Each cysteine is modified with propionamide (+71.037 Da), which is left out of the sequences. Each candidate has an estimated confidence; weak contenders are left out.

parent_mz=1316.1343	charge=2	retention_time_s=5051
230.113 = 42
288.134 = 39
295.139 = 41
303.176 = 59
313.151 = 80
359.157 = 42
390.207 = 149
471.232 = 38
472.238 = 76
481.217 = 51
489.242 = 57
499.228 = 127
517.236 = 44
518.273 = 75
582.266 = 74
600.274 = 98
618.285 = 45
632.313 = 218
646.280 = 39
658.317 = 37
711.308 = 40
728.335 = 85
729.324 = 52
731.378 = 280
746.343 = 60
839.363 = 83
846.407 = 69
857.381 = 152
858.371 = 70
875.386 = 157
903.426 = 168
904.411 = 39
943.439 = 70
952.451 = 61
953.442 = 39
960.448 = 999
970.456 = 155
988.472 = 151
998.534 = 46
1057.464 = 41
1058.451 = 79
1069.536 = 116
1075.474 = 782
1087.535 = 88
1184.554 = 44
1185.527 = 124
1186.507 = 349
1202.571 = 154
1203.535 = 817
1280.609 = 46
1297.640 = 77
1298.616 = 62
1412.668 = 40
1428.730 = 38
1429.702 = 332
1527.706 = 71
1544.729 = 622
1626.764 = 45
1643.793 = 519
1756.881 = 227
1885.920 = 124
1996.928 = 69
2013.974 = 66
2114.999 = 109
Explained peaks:
- 230.113: b3
- 288.134: int(TW)
- 303.176: y2
- 313.151: b4-18
- 359.157: int(TQE)
- 390.207: y3
- 472.238: int(TQEI)
- 489.242: a5
- 499.228: b5-18
- 517.236: b5
- 518.273: y4
- 600.274: b6-18
- 618.285: b6
- 632.313: y5
- 728.335: b7-18
- 729.324: b7-17
- 731.378: y6
- 746.343: b7
- 846.407: y7
- 857.381: b8-18
- 858.371: b8-17
- 875.386: b8
- 903.426: y8
- 960.448: y9
- 970.456: b9-18
- 988.472: b9
- 1057.464: y10-18
- 1058.451: y10-17
- 1069.536: b10-18
- 1075.474: y10
- 1087.535: b10
- 1184.554: b11-18
- 1185.527: b11-17
- 1186.507: y11-17
- 1202.571: b11
- 1203.535: y11
- 1280.609: y23^2
- 1297.640: b12-18
- 1298.616: b12-17
- 1412.668: y13-17
- 1428.730: b13
- 1429.702: y13
- 1527.706: y14-17
- 1544.729: y14
- 1626.764: y15-17
- 1643.793: y15
- 1756.881: y16
- 1885.920: y17
- 1996.928: y18-17
- 2013.974: y18
- 2114.999: y19
Peptide: AGTTWTQEIVDLIQN(deam)GGDVNQSQR
Chance of being right: 99%
Mods: deamidation on N15; Elemental formula: C110H175N33O42; Error: -1.2 ppm; Share of listed intensity explained: 93%; Bonds covered: 19 of 23; Precursor neutral mass: 2630.254 Da

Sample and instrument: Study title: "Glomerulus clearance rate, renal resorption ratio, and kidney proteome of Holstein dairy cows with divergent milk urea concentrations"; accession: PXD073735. The sample originates from Bos taurus. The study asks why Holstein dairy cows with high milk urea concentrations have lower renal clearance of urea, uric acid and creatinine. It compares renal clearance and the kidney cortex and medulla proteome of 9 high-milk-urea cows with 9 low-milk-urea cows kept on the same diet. The sample: strain: German Holstein; material: kidney cortex and medulla; medium: total mixed ration, 15% crude protein. The digesting enzyme was trypsin. The mass spectrometer was Q Exactive HF.